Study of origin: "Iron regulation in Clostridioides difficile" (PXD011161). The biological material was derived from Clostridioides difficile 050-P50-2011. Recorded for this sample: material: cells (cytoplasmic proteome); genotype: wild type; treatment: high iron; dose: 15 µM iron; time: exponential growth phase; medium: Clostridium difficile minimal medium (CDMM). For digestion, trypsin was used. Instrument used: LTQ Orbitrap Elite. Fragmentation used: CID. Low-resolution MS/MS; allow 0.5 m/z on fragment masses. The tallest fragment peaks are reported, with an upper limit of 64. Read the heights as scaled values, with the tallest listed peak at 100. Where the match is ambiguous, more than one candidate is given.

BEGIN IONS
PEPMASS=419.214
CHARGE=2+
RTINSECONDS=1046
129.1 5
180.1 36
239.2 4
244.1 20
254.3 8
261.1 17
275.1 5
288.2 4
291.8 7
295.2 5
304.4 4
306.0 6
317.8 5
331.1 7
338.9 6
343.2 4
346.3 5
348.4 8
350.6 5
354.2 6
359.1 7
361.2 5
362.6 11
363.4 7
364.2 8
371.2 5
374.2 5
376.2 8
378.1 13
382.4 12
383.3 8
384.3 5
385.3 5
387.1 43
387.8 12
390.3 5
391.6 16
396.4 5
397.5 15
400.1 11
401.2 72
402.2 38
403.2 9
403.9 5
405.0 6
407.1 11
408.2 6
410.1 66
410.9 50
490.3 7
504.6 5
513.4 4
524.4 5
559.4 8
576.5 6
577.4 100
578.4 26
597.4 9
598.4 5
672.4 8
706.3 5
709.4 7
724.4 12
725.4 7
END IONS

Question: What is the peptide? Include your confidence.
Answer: IM[+15.9949]SVM[+15.9949]PK - 99%

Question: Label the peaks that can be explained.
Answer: 244.1 y2, 261.1 b2, 348.4 b3, 374.2 y3-NH3, 410.1 p-H2O++, 490.3 y4, 559.4 y5-H2O, 577.4 y5, 578.4 y5 M+1, 706.3 y6-H2O, 724.4 y6, 725.4 y6 M+1